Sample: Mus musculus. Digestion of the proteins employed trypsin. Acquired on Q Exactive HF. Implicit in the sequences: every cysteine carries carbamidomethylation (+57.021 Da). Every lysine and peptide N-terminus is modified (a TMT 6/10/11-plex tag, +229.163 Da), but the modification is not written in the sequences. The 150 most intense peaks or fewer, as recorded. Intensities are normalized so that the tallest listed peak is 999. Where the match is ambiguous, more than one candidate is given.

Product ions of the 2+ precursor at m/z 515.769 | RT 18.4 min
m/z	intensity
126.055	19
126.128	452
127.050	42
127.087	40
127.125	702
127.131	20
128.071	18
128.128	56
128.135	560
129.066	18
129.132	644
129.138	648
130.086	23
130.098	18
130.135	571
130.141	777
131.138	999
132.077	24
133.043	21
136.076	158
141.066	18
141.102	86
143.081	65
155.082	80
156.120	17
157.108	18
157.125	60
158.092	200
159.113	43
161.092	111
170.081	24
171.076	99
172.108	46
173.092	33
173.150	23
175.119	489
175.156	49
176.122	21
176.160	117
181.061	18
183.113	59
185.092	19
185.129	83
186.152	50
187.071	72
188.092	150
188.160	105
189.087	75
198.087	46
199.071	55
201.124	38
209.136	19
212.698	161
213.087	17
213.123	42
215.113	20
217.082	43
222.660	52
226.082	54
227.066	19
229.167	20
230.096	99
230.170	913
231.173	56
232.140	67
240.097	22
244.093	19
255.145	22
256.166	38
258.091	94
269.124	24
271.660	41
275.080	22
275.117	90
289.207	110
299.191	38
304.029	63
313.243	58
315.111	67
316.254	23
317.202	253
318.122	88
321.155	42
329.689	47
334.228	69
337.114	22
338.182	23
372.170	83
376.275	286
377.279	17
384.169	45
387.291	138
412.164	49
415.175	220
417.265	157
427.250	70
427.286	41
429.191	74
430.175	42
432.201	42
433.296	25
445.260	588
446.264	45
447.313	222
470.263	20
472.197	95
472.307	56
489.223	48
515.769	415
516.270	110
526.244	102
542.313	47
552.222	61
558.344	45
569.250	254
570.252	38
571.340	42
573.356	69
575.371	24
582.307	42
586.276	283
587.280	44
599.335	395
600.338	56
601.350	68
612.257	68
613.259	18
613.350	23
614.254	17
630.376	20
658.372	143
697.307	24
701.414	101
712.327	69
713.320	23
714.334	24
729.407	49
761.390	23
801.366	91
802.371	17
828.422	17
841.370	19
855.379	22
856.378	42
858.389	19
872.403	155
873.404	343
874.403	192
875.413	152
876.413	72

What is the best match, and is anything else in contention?
SQPGPCR
Reliability: very strong

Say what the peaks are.
reporter 126.128, reporter 127.125, reporter 127.131, reporter 128.128, reporter 128.135, reporter 129.132, reporter 129.138, reporter 130.135, reporter 130.141, reporter 131.138, imm(C(cam)) 133.043, y1-H2O 157.108, y1-NH3 158.092, y1 175.119, y1 13C 176.122, tag ion 230.170, tag ion 13C 231.173, a1 289.207, int GPC 315.111, b1 317.202, y2-NH3 318.122, int PGPC 412.164, y3-NH3 415.175, a2 417.265, b2-H2O 427.250, y3 432.201, b2 445.260, b2 13C 446.264, y4-NH3 472.197, y4 489.223, parent++ 515.769, parent++ 13C 516.270, b3 542.313, y5-NH3 569.250, y5-NH3 13C 570.252, a4 571.340, b4-NH3 582.307, y5 586.276, y5 13C 587.280, b4 599.335, b4 13C 600.338, y6-NH3 697.307, y6 714.334

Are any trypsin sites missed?
Missed cleavages: none.

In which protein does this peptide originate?
A-kinase anchor protein 1, mitochondrial (Akap1, O08715), residues 115 to 121.

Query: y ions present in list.
y1, y3, y4, y5 and y6.

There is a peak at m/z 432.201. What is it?
The signal at m/z 432.201 corresponds to y3, namely the last 3 residues (PCR), charge 1+.